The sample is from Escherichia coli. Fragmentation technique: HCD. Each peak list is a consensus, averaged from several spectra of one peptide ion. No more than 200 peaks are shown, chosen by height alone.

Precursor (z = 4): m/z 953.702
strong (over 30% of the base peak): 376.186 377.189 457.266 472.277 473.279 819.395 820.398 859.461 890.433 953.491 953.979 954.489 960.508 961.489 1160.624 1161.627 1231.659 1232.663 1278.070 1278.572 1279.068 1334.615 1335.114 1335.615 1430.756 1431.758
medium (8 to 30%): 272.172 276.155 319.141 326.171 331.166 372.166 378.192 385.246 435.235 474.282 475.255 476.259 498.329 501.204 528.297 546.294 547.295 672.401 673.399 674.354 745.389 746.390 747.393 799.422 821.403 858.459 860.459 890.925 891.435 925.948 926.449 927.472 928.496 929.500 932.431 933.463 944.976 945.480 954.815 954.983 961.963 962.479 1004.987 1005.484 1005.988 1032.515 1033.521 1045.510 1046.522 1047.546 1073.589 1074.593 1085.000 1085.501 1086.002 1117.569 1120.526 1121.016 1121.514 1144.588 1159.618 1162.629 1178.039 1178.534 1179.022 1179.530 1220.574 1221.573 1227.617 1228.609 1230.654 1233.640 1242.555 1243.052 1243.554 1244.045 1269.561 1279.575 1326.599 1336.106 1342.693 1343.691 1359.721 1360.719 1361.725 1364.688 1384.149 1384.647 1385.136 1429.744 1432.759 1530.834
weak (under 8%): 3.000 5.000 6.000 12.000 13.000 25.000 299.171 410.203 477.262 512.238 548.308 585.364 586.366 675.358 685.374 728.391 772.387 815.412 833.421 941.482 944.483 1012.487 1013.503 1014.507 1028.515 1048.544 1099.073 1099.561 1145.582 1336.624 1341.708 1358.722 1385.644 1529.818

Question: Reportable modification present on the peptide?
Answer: Yes, this peptide carries carbamidomethylation on C16.

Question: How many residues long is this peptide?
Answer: Peptide length = 34 residues.

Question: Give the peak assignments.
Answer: 272.172: y2, 435.235: y3, 685.374: y5, 799.422: y6, 1227.617: y10, 1364.688: y11, 890.433: y15 2+, 925.948: y16 2+, 1004.987: y18 2+, 1085.000: y19 2+, 1120.526: y20 2+, 1178.039: y21 2+, 1242.555: y22 2+, 1278.070: y23 2+, 1334.615: y24 2+, 1384.149: y25 2+, 372.166: b3, 501.204: b4, 932.431: b8, 1045.510: b9, 1144.588: b10, 1269.561: y23-NH3 2+, 319.141: int(GFN), 890.925: y15 2+ 13C, 891.435: y15 2+ 13C2, 926.449: y16 2+ 13C, 1005.484: y18 2+ 13C, 1005.988: y18 2+ 13C2, 1046.522: b9 13C, 1085.501: y19 2+ 13C, 1086.002: y19 2+ 13C2, 1121.016: y20 2+ 13C, 1121.514: y20 2+ 13C2, 1145.582: b10 13C, 1178.534: y21 2+ 13C, 1179.022: y21 2+ 13C2, 1179.530: y21 2+ 13C3, 1228.609: y10 13C, 1243.052: y22 2+ 13C, 1243.554: y22 2+ 13C2, 1244.045: y22 2+ 13C3, 1278.572: y23 2+ 13C, 1279.068: y23 2+ 13C2, 1279.575: y23 2+ 13C3, 1335.114: y24 2+ 13C, 1335.615: y24 2+ 13C2, 1336.106: y24 2+ 13C3, 1384.647: y25 2+ 13C, 1385.136: y25 2+ 13C2, 1385.644: y25 2+ 13C3

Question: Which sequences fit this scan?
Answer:
1. NAWELGFNLVIAEDAC[+57.0215]SAASAEQHNNSINHIYPR (prob. 99%)

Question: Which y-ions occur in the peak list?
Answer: y2, y3, y5, y6, y10, y11, y15, y16, y18, y19, y20, y21, y22, y23, y24 and y25.

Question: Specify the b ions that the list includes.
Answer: b3, b4, b8, b9 and b10.

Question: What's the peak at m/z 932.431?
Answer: The identity of the m/z 932.431 peak is b8: the first 8 residues (NAWELGFN), charge 1+.